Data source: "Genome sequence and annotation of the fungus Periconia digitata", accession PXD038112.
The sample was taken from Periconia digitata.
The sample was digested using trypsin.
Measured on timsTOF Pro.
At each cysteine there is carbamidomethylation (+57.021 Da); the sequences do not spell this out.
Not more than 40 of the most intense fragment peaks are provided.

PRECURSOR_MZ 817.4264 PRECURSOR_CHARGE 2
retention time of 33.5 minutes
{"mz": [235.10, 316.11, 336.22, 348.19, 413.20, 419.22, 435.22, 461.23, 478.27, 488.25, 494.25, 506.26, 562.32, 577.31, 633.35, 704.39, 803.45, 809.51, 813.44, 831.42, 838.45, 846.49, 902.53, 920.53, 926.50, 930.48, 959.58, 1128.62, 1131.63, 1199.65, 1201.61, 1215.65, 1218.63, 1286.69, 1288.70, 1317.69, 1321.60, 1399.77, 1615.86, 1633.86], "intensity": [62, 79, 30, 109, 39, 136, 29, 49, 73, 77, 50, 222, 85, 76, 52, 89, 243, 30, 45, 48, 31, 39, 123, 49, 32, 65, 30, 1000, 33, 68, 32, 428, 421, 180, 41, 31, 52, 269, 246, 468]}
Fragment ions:
562.32: y6
633.35: y7 +A
704.39: y8 +A
803.45: y9 +V
902.53: y10 +V
1128.62: y12 +PE
1215.65: y13 +S
1286.69: y14 +A
1399.77: y15 +L
235.10: b2 +AY
348.19: b3 +L
419.22: b4 +A
506.26: b5 +S
831.42: b8 +PEV
930.48: b9 +V
488.25: b5-18
413.20: int. SPEV
435.22: int. YLAS
Peptide: AYLASPEVVAASALSGK (90%)
Calculated mass: 1632.8723 Da
Explained intensity: 62%
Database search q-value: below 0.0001
Taxon: Periconia digitata
Neutral mass: 1632.838 Da